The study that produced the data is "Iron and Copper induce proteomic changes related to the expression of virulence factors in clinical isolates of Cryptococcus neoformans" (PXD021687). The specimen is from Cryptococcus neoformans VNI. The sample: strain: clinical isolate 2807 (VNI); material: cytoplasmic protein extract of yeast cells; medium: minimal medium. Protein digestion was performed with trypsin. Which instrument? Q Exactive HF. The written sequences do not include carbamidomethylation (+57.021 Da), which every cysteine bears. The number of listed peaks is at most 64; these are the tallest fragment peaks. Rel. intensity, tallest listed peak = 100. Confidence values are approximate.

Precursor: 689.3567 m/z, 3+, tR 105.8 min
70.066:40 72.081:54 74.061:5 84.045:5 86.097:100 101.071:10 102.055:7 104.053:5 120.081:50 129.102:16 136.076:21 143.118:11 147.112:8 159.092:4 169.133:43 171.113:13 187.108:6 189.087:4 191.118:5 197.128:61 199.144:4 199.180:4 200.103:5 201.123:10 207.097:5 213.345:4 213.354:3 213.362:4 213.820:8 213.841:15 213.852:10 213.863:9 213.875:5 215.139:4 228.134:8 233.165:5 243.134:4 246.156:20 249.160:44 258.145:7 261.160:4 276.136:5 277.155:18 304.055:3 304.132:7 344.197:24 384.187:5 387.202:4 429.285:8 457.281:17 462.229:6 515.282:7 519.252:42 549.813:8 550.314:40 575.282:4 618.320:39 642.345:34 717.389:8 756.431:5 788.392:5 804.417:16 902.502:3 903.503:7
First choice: EVKFDPSAQFLSVVGTDAR
Conf.: fairly confident
Other candidates: none in contention
Molecular formula: C92H144N24O30; Calculated monoisotopic mass: 2065.0480 Da; Bond coverage: 7 of 18; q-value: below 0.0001; Precursor neutral mass: 2065.048 Da
Peaks accounted for:
- immonium L/I, 86.097
- immonium V, 72.081
- immonium F, 120.081
- y5, 519.252
- immonium P, 70.066
- y6, 618.320
- y2, 246.156
- y8, 804.417
- immonium Q, 101.071
- a2, 201.123
- y7, 717.389
- a1, 102.055
- int(VGT), 258.145
- int(SV), 187.108
- y4, 462.229
- int(FL-28), 233.165
- int(AQ), 200.103
- int(PSAQ), 384.187
- int(QF), 276.136
- immonium E-18, 84.045
- immonium T, 74.061
- b10^2+, 575.282
- int(FL), 261.160
- int(VV), 199.144